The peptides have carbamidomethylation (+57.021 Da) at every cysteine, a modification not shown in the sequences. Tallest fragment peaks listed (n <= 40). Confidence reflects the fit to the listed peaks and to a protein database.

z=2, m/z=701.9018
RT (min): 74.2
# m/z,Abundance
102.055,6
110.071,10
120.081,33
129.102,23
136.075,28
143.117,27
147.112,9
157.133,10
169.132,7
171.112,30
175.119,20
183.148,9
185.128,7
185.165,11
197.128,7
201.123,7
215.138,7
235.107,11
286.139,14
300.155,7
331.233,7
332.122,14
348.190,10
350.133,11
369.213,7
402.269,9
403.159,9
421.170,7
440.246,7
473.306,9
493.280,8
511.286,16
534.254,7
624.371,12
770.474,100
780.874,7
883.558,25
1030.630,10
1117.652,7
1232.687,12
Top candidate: VADSFLPSLAAALK
ID confidence: 99%
Other candidates: none close
Chemical formula: C65H107N15O19
Precursor error: +1.6 ppm
Bonds covered: 9 of 13
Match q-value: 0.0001
Precursor neutral mass: 1401.789 Da
Order not fixed by the main ion series: V1-A2, P7-L9, A12-L13
Identified fragments: 120.081 imm F; 129.102 y1-H2O; 143.117 a2; 147.112 y1; 157.133 internal LA-CO; 171.112 b2; 185.128 internal LA; 201.123 internal SL; 235.107 internal SF; 286.139 b3; 331.233 y3; 332.122 internal DSF-H2O; 348.190 internal SFL; 350.133 internal DSF; 369.213 internal PSLA; 402.269 y4; 421.170 internal ADSF; 440.246 internal PSLAA; 473.306 y5; 511.286 internal PSLAAA; 770.474 y8; 883.558 y9; 1030.630 y10; 1117.652 y11; 1232.687 y12

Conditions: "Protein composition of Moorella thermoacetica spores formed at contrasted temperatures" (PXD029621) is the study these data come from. Sample origin: Moorella thermoacetica ATCC 39073. Recorded for this sample: strain: ATCC 39073; material: spores; treatment: sporulation at 55 °C; medium: meat liver agar; extract: total spore protein extract. Digestion was done with trypsin. The peptide ions were fragmented by HCD; the mass spectrometer was Exactive Plus.